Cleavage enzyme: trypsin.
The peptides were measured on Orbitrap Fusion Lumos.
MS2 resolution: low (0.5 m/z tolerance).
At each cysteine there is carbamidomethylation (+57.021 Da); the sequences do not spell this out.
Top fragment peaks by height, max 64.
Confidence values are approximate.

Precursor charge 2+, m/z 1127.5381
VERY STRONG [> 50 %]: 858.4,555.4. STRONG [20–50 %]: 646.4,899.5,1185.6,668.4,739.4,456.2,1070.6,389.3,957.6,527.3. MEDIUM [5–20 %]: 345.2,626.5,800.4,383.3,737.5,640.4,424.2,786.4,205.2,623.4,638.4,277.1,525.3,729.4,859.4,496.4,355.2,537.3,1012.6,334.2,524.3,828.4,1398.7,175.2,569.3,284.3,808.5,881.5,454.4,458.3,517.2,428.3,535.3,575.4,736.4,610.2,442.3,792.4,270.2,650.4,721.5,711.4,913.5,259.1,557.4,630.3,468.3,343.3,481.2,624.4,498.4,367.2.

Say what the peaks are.
175.2 = y1 | 205.2 = b2 | 270.2 = y2-H2O | 334.2 = b3 | 389.3 = y3 | 481.2 = b4 | 557.4 = y5-H2O | 575.4 = y5 | 610.2 = b5 | 646.4 = y6 | 729.4 = a6 | 739.4 = b6-H2O | 828.4 = a7 | 858.4 = y8 | 859.4 = y8 isotope | 957.6 = y9 | 1070.6 = y10 | 1185.6 = y11 | 1398.7 = y13

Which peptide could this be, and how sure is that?
GFEFEM[Oxidation]VNVDLVPDAADTLR (confidence 0.99)

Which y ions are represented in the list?
y1, y3, y5, y6, y8, y9, y10, y11 and y13.

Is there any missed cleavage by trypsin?
Missed cleavages: none.